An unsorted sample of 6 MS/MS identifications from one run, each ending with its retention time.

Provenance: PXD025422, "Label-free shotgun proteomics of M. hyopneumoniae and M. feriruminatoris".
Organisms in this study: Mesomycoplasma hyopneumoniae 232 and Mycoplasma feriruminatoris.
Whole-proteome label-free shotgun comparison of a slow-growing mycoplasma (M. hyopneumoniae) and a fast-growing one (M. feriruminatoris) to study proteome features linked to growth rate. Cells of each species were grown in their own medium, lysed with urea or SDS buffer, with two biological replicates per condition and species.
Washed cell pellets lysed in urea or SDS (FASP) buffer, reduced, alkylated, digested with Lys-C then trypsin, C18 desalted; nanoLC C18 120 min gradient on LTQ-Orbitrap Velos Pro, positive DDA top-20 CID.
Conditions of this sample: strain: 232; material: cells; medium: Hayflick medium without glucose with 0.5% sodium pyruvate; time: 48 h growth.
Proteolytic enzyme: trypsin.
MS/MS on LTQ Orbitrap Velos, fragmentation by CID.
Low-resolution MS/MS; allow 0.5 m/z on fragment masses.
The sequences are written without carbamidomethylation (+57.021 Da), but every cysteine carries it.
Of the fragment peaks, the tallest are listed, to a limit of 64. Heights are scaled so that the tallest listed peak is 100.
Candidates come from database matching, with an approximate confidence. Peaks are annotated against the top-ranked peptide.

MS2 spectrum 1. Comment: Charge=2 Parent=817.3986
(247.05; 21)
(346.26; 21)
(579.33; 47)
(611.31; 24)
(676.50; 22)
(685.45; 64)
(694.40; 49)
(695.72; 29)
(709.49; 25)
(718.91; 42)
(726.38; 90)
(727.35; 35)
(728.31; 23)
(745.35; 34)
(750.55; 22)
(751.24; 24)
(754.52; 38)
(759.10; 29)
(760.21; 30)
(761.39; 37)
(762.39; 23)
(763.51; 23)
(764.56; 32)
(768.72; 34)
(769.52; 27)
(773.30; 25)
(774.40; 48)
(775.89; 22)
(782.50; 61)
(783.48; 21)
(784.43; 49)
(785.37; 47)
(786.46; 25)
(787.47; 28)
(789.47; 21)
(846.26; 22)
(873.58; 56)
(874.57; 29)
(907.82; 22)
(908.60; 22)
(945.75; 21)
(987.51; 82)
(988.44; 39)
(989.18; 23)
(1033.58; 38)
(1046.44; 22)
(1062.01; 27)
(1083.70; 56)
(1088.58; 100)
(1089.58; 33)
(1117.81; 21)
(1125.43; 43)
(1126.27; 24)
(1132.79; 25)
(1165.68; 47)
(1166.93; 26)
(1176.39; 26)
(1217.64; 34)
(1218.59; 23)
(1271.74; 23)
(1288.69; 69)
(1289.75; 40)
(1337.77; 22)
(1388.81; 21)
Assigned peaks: y6 = 579.33, y7 +F = 726.38, y8 +F = 873.58, y9 +N = 987.51, y10 +T = 1088.58, y11 +E = 1217.64, y12 +A = 1288.69, y13^2 +V = 694.40, b3 +VFV = 346.26, b7 = 761.39, y14-H2O^2 = 759.10, y7 isotope = 727.35, b7 isotope = 762.39, y8 isotope = 874.57, y9 isotope = 988.44, y10 isotope = 1089.58, y11 isotope = 1218.59, y12 isotope = 1289.75
Candidate peptides:
  VFVAETNFFNSSGSK	confident
tR = 77.0 min

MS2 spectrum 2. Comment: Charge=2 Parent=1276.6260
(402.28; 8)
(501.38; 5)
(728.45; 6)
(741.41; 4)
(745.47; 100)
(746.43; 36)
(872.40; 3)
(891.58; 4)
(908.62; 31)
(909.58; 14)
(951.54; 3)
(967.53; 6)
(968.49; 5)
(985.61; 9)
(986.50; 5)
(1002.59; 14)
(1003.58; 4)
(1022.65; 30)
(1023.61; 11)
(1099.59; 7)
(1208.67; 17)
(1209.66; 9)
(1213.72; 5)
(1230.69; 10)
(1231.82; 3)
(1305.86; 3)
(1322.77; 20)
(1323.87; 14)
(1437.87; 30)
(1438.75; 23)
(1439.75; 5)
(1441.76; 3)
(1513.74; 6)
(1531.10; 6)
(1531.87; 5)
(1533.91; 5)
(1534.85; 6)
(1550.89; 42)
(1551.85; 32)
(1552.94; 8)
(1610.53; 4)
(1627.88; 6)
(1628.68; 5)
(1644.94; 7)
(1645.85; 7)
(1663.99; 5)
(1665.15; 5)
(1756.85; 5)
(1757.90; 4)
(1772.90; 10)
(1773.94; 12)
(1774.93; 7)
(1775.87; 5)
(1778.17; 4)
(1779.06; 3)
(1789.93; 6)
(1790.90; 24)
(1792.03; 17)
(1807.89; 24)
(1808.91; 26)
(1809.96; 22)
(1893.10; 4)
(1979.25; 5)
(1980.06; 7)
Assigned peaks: y3 +INR = 402.28, y4 +V = 501.38, y6 +PF = 745.47, y7 +Y = 908.62, y8 +N = 1022.65, y9 +W = 1208.67, y10 +N = 1322.77, y11 +D = 1437.87, y12 +L = 1550.89, y13 +I = 1663.99, b9 = 1002.59, b11 +LD = 1230.69, b14 +NWN = 1644.94, b15 +Y = 1807.89, y6-NH3 = 728.45, y7-NH3 = 891.58, y10-NH3 = 1305.86, y12-NH3 = 1533.91, b8-NH3 = 872.40, b9-NH3 = 985.61, b11-NH3 = 1213.72, b13-NH3 = 1513.74, b14-NH3 = 1627.88, b15-H2O = 1789.93, b15-NH3 = 1790.90, y6 isotope = 746.43, y7 isotope = 909.58, b9-NH3 isotope = 986.50, b9 isotope = 1003.58, y8 isotope = 1023.61, y9 isotope = 1209.66, b11 isotope = 1231.82, y10 isotope = 1323.87, y11 isotope = 1438.75, y12-NH3 isotope = 1534.85, y12 isotope = 1551.85, b14-NH3 isotope = 1628.68, y13 isotope = 1665.15, b15-NH3 isotope = 1792.03, b15 isotope = 1808.91
Candidate peptides:
  MINSQSNNILDNWNYPFVINR	confident
tR = 102.5 min

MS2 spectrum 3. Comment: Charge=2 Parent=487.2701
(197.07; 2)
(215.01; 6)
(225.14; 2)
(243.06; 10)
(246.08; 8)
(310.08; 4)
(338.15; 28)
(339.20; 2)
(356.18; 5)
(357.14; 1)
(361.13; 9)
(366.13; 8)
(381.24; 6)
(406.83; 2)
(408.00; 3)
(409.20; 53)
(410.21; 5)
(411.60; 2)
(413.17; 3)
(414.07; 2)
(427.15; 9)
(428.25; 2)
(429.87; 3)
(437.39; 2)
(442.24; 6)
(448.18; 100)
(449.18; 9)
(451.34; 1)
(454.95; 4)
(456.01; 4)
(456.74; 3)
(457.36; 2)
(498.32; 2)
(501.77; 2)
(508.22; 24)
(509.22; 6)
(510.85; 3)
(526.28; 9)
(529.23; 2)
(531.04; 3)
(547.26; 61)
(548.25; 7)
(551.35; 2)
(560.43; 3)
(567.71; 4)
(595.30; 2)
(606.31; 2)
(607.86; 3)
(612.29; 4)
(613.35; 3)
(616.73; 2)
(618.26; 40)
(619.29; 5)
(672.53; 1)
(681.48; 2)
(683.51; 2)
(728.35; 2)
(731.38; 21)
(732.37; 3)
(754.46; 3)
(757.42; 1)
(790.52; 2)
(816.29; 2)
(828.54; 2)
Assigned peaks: y2 +AR = 246.08, y3 +D = 361.13, y4 +S = 448.18, y5 +V = 547.26, y6 +A = 618.26, y7 +L = 731.38, y7^2 = 366.13, b2 +EL = 243.06, b3 +L = 356.18, b4 +A = 427.15, b5 +V = 526.28, b6 +S = 613.35, b7 +D = 728.35, b3-H2O = 338.15, b4-H2O = 409.20, b5-H2O = 508.22, b6-H2O = 595.30, a2 = 215.01, b3 isotope = 357.14, b4-H2O isotope = 410.21, b4 isotope = 428.25, y4 isotope = 449.18, b5-H2O isotope = 509.22, y5 isotope = 548.25, y6 isotope = 619.29, y7 isotope = 732.37
Candidate peptides:
  ELLAVSDAR	confident
tR = 49.1 min

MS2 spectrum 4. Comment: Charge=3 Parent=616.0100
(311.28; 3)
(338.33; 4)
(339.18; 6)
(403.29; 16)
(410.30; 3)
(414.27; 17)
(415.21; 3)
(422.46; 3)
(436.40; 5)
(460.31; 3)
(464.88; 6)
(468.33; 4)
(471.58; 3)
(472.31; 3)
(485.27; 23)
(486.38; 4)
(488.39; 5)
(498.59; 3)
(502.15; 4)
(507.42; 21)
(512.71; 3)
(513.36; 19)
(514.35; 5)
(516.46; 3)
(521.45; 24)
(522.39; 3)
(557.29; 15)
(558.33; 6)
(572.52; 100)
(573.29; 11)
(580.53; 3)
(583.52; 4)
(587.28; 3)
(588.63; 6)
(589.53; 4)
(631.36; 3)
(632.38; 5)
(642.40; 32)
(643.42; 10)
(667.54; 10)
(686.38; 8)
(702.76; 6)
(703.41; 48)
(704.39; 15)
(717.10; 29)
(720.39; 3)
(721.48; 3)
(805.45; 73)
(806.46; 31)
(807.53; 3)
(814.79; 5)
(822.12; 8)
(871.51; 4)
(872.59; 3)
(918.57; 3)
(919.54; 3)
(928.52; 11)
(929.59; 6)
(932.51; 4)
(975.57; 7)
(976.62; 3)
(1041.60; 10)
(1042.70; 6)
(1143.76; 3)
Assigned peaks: y4 = 414.27, y5 +V = 513.36, y6 +E = 642.40, y7 +Y = 805.45, y7^2 = 403.29, y8 +I = 918.57, y9 +G = 975.57, y9^2 = 488.39, y11 +PA = 1143.76, y11^2 = 572.52, b6 = 703.41, b8 +PA = 871.51, b8^2 = 436.40, b9 +G = 928.52, b9^2 = 464.88, b10 +I = 1041.60, b10^2 = 521.45, b12^2 +YE = 667.54, b13^2 +V = 717.10, b15^2 +PI = 822.12, b5-NH3 = 587.28, y4 isotope = 415.21, y5 isotope = 514.35, y6 isotope = 643.42, b6 isotope = 704.39, y7 isotope = 806.46, b9 isotope = 929.59, y9 isotope = 976.62, b10 isotope = 1042.70
Candidate peptides:
  AFKQEVPAGIYEVPIGK	confident
tR = 70.7 min

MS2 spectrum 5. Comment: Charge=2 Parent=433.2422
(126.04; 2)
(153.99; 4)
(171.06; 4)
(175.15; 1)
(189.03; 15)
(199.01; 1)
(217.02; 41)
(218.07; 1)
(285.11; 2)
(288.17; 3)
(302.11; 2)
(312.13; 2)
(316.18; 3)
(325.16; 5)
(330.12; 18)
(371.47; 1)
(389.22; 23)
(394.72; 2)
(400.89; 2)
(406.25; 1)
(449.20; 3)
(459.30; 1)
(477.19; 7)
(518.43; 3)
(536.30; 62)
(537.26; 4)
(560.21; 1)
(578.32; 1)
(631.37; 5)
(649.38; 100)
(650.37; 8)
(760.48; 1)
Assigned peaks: y2 +LR = 288.17, y3 +T = 389.22, y4 +F = 536.30, y5 +L = 649.38, y5^2 = 325.16, b2 +SE = 217.02, b3 +L = 330.12, b4 +F = 477.19, y5-H2O = 631.37, y5-H2O^2 = 316.18, b2-H2O = 199.01, b3-H2O = 312.13, b5-H2O = 560.21, a2 = 189.03, a3 = 302.11, a4 = 449.20, y4 isotope = 537.26, y5 isotope = 650.37
Candidate peptides:
  SELFTLR	confident
tR = 67.0 min

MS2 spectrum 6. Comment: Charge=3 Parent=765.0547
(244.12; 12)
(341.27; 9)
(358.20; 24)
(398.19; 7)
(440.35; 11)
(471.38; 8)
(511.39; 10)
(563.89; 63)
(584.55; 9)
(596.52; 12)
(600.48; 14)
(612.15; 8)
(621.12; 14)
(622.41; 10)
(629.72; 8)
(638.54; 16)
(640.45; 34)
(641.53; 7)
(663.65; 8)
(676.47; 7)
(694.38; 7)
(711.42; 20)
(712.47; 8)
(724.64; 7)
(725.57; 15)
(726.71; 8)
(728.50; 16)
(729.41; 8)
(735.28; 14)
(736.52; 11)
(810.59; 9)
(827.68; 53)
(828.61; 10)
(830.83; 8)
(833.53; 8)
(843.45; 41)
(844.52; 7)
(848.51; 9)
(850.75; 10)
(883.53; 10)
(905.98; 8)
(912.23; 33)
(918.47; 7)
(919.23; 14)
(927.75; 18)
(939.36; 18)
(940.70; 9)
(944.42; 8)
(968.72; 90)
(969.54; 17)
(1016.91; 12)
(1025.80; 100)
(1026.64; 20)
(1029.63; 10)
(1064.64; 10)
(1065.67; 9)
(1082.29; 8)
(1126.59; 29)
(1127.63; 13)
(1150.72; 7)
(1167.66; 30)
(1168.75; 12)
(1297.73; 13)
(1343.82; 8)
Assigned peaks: y2 +PK = 244.12, y3 +N = 358.20, y4 +L = 471.38, y5 +E = 600.48, y6 +Q = 728.50, y7 +D = 843.45, y8 +W = 1029.63, y9 +P = 1126.59, y9^2 = 563.89, y10^2 +N = 621.12, y14^2 = 827.68, y16^2 +AE = 927.75, b4 = 341.27, b5 +V = 440.35, b6 +A = 511.39, b7 +E = 640.45, b9 +IG = 810.59, b12 +ENN = 1167.66, b12^2 = 584.55, b17^2 = 912.23, b18^2 +L = 968.72, b19^2 +N = 1025.80, y6-NH3 = 711.42, y16-H2O^2 = 918.47, b7-H2O = 622.41, b12-NH3 = 1150.72, b7 isotope = 641.53, y6-NH3 isotope = 712.47, y6 isotope = 729.41, y7 isotope = 844.52, y9 isotope = 1127.63, b12 isotope = 1168.75
Candidate peptides:
  IGGLVAEIGENNPWDQELNPK	confident
tR = 94.7 min